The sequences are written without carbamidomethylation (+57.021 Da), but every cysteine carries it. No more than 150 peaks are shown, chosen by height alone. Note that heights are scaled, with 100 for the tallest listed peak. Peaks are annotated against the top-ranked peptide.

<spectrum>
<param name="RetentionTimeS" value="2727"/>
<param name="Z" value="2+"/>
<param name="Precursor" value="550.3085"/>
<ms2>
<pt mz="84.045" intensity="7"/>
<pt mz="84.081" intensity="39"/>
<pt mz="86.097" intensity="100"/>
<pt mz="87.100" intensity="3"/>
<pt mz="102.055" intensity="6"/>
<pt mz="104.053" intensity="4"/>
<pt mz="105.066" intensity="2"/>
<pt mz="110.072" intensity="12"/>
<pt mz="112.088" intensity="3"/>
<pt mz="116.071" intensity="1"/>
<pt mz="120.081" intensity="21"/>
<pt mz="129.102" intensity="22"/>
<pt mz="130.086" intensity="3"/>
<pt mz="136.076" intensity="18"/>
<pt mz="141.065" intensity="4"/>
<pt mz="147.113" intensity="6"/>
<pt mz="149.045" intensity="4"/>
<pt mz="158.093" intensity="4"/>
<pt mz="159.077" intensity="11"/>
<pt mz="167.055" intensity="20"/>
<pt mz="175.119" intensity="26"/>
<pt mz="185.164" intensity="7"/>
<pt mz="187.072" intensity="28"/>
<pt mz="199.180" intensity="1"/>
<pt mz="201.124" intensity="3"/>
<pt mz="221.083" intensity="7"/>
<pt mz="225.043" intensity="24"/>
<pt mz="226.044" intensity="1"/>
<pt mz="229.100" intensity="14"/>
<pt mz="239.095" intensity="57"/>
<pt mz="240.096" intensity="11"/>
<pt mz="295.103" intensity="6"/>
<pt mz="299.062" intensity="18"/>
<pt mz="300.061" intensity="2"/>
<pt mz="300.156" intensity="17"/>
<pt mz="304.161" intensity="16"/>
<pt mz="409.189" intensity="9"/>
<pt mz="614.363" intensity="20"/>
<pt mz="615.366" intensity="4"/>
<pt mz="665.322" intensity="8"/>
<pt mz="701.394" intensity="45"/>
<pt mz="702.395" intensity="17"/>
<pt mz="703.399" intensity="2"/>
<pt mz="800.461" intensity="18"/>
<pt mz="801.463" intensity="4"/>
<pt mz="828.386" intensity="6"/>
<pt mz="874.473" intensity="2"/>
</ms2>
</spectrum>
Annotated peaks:
175.119 y1
614.363 y5
701.394 y6
800.461 y7
187.072 b2
300.156 b3
158.093 y1-17
159.077 a2
84.045 imm E-18
86.097 imm L/I
102.055 imm E
112.088 imm R-17
87.100 imm L/I+i
615.366 y5+i
702.395 y6+i
703.399 y6+2i
801.463 y7+i
Candidate peptides:
  GELVSPTQLR (99%)
Formula: C47H82N14O16
Monoisotopic mass: 1098.6033 Da
Precursor error: -0.8 ppm
Bonds covered: 5 of 9
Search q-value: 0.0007
Observed mass: 1098.602 Da
Residues whose order the peaks leave open: G1-E2, P6-L9

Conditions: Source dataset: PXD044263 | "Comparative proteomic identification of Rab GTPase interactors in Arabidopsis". Species of origin: Arabidopsis thaliana. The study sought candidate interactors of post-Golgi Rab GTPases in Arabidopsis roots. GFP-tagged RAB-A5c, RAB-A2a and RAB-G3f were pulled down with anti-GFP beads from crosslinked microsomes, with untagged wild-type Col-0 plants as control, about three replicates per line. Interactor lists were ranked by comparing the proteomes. Sample conditions: strain: Col-0; material: roots; treatment: naphthyl acetic acid; dose: 5 µM; time: 3 days after treatment (17 days growth); medium: 0.3x Murashige and Skoog, 1% sucrose, liquid; extract: anti-GFP co-immunoprecipitation of crosslinked microsomes. Digested with trypsin. The mass spectrometer was Q Exactive.